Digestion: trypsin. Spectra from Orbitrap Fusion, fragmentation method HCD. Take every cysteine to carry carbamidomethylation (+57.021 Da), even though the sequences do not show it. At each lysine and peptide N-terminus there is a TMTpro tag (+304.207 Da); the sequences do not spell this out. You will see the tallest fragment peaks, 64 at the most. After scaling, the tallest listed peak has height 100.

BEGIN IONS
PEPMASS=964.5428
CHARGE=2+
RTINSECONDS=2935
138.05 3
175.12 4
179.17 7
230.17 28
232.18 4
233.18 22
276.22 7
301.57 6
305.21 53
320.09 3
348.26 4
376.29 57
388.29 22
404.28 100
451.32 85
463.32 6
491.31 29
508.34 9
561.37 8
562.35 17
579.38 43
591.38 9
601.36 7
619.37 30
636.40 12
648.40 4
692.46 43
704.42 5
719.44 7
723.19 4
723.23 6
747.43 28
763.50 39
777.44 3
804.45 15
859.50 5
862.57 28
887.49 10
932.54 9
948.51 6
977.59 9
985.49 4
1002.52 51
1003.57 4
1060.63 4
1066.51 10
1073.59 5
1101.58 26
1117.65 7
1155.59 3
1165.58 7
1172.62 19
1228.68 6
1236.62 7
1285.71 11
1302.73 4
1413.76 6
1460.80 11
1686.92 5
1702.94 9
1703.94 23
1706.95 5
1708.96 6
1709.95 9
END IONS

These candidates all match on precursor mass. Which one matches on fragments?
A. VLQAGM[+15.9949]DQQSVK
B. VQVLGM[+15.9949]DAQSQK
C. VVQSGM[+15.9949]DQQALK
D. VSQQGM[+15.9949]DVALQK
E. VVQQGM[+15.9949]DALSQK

D
Matched b and y ions by option: 3 for A, 3 for B, 4 for C, 14 for D and 3 for E.

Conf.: 99%
Marked peaks: b1 (404.28), y1 (451.32), a1 (376.29), intact tag (305.21), b7-CH4SO (1002.52), y2 (579.38), y3 (692.46), y4 (763.50), b3 (619.37), b2 (491.31), y5 (862.57), b4 (747.43), b8-CH4SO (1101.58), b9-CH4SO (1172.62), y2-NH3 (562.35), b5 (804.45), b10-CH4SO (1285.71), y11-CH4SO (1460.80), b6-CH4SO (887.49), b7 (1066.51), a3 (591.38), y6 (977.59), precursor-CH4SO^2+ (932.54), y2-H2O (561.37), b8 (1165.58), b3-H2O (601.36), a4 (719.44), y8-CH4SO (1117.65), b9 (1236.62), a2 (463.32), b11-CH4SO (1413.76), y7-CH4SO (1060.63), int(GM[+15.9949]D) (320.09)